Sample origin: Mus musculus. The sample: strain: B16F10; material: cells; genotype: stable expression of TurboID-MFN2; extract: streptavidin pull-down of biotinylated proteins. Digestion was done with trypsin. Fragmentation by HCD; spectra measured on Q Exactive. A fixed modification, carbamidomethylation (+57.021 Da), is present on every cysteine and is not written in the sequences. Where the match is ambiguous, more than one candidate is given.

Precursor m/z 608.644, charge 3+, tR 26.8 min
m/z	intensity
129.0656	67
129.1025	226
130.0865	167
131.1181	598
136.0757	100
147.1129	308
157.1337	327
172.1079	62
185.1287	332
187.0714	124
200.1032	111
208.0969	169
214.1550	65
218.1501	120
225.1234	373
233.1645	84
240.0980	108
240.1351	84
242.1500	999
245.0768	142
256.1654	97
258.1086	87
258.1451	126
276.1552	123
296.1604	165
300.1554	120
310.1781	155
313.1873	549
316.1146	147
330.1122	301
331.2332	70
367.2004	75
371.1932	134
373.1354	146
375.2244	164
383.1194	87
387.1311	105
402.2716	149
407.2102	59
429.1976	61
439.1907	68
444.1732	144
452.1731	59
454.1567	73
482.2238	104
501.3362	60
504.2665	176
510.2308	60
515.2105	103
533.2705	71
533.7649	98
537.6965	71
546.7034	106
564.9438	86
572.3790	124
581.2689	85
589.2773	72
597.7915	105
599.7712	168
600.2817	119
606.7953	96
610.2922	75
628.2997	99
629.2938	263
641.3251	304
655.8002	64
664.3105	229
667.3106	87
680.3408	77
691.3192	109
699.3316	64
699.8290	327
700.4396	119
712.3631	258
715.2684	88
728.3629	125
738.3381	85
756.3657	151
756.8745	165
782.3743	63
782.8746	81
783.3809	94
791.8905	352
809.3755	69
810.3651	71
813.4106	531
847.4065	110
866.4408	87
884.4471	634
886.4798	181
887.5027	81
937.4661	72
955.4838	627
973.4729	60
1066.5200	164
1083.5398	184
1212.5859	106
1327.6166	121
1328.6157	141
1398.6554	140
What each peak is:
- y1, 147.11
- y2, 276.16
- y3, 375.22
- y4, 504.27
- y5, 641.33
- y6, 712.36
- y7, 813.41
- y7(2+), 407.21
- y8, 884.45
- y9, 955.48
- y10, 1083.54
- y11, 1212.59
- y11(2+), 606.80
- y12, 1327.62
- y12(2+), 664.31
- y13, 1398.66
- y13(2+), 699.83
- y14(2+), 756.37
- y15(2+), 791.89
- b2, 242.15
- b3, 313.19
- y1-H2O, 129.10
- y1-NH3, 130.09
- y2-H2O, 258.15
- y8-H2O, 866.44
- y9-H2O, 937.47
- y10-NH3, 1066.52
- y10-H2O(2+), 533.27
- y10-NH3(2+), 533.76
- y11-H2O(2+), 597.79
- y12-NH3(2+), 655.80
- y13-NH3(2+), 691.32
- y15-NH3(2+), 783.38
- y16-NH3(2+), 847.41
- b2-NH3, 225.12
- b3-NH3, 296.16
- a2, 214.16
- internal-AL-CO, 157.13
- internal-QA-CO, 172.11
- internal-AL, 185.13
- internal-AN[+0.9840], 187.07
- internal-QA, 200.10
- internal-EQ-H2O, 240.10
- internal-N[+0.9840]E, 245.08
- internal-ALA, 256.17
- internal-EQ, 258.11
- internal-LAN[+0.9840], 300.16
- internal-AN[+0.9840]E, 316.11
- internal-ALAN[+0.9840], 371.19
- internal-N[+0.9840]EQ, 373.14
- internal-LAN[+0.9840]E, 429.20
- internal-TAHE, 439.19
- internal-AN[+0.9840]EQ, 444.17
- y12 iso1, 1328.62
Best match: LQALAN[+0.9840]EQAATAHEVEK
Estimated confidence: 0.99
Other candidates: none
Formula: C77H126N22O29; Theoretical neutral mass: 1822.9061 Da; Intensity explained: 67%; Cleavages seen: 15 of 16; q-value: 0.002; Taxon: Mus musculus; Neutral mass: 1822.910 Da; Order taken from the database: L1-Q2